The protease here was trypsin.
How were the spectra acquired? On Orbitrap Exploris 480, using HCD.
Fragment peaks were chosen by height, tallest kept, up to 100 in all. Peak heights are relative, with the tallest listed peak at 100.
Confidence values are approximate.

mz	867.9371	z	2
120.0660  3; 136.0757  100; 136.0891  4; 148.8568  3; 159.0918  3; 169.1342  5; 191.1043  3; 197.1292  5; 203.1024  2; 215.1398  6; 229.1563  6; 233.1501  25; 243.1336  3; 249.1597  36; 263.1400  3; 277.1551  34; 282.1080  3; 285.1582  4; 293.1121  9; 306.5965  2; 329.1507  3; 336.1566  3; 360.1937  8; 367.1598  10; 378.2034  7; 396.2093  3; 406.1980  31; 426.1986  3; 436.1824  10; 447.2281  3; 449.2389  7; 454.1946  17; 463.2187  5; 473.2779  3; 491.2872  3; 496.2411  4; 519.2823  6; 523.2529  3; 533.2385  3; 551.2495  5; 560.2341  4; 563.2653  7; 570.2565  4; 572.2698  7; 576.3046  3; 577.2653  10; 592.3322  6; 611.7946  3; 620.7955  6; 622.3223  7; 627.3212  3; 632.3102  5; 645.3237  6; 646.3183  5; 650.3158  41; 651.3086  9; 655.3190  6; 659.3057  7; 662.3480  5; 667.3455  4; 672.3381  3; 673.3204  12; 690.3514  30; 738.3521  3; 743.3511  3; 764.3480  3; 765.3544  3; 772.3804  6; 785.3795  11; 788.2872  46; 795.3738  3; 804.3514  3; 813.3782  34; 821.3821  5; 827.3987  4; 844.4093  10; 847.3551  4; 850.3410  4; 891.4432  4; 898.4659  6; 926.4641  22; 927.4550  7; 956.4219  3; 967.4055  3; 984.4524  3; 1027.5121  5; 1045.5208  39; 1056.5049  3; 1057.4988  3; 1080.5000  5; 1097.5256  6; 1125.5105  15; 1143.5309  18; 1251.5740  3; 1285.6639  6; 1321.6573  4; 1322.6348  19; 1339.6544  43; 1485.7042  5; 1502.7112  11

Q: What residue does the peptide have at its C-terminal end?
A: T = threonine.

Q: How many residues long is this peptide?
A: 16 amino acid residues.

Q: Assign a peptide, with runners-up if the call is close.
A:
* IYEIGNPGPDSPVYIT [99%]

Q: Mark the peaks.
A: 136.0757 Y immonium, 1339.6544 b13, 1045.5208 y10, 249.1597 a2, 277.1551 b2, 406.1980 b3, 690.3514 b6, 233.1501 y2, 1322.6348 b13-NH3, 1143.5309 b11, 454.1946 int(PGPDS), 1125.5105 b11-H2O, 673.3204 b6-NH3, 1502.7112 b14, 367.1598 int(PGPD), 844.4093 b8, 293.1121 int(YE), 360.1937 int(PVY), 378.2034 a3, 659.3057 int(PDSPVY), 519.2823 b4, 592.3322 y5, 215.1398 y2-H2O, 1027.5121 y10-H2O, 551.2495 int(PGPDSP), 169.1342 int(PV-CO), 662.3480 a6, 197.1292 int(PV), 1485.7042 b14-NH3, 463.2187 int(YEIG), 827.3987 b8-NH3, 285.1582 int(IGN), 496.2411 int(PDSPV), 891.4432 y8, 1321.6573 b13-H2O, 1057.4988 b10 isotope, 491.2872 a4, 473.2779 int(PVYI), 120.0660 y1, 263.1400 int(VY), 396.2093 y3, 1056.5049 b10, 672.3381 b6-H2O, 576.3046 b5, 243.1336 int(EI)

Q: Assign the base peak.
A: The identity of the m/z 136.0757 peak is Y immonium: the immonium ion of tyrosine.

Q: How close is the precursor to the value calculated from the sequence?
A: Error in ppm: +4.9 (calculated m/z 867.9329).

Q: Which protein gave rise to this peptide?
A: CO-methylating acetyl-CoA synthase corrinoid iron-sulfur protein large subunit (SAMN02745219_00979, A0A1M6DNA6, Desulfofundulus thermosubterraneus), residues 324 to 339.

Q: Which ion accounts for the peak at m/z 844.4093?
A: Ion b8 is the peak at m/z 844.4093: the first 8 residues (IYEIGNPG), charge 1+.